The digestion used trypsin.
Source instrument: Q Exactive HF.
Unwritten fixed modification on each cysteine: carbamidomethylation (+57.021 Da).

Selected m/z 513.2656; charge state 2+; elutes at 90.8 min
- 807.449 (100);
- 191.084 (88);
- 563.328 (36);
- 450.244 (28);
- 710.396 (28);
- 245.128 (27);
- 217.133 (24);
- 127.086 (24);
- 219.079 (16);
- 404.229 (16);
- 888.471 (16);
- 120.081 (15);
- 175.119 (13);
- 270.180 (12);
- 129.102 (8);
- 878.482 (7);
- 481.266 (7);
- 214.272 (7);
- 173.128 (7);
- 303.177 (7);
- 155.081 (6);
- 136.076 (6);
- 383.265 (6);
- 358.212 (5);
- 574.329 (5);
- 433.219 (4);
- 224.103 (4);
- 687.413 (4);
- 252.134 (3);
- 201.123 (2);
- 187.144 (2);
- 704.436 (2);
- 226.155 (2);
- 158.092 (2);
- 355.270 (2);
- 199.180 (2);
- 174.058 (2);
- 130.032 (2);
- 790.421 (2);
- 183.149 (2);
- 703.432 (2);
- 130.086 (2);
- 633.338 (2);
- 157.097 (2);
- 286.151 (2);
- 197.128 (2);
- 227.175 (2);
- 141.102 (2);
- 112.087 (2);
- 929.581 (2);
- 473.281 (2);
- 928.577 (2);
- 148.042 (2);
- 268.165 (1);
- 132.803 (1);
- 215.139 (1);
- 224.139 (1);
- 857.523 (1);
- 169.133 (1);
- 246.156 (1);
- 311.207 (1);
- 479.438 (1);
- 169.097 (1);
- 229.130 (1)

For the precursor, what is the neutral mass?
(m/z − 1.00728) × 2 = 1024.517 Da.

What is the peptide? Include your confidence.
M[Oxidation]APFIFGAR
How sure: very strong, 99%
Alternatives: none

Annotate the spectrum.
m/z 112.087: Imm-R-NH3
m/z 120.081: Imm-F
m/z 141.102: int. AP-CO
m/z 155.081: b2-CH4SO+
m/z 158.092: y1-NH3+
m/z 169.097: int. AP
m/z 175.119: y1+
m/z 191.084: a2+
m/z 217.133: int. PF-CO
m/z 219.079: b2+
m/z 229.130: y2-NH3+
m/z 245.128: int. PF
m/z 246.156: y2+
m/z 252.134: b3-CH4SO+
m/z 286.151: y3-NH3+
m/z 303.177: y3+
m/z 358.212: int. PFI
m/z 404.229: y7++
m/z 433.219: y4-NH3+
m/z 450.244: y4+
m/z 481.266: parent-CH4SO++
m/z 563.328: y5+
m/z 633.338: int. PFIFGA
m/z 710.396: y6+
m/z 790.421: y7-NH3+
m/z 807.449: y7+
m/z 878.482: y8+

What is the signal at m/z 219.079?
For m/z 219.079, the assignment is b2+: the first 2 residues (MA), charge 1+.

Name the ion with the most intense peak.
m/z 807.449 corresponds to y7+, i.e. the last 7 residues (PFIFGAR), charge 1+.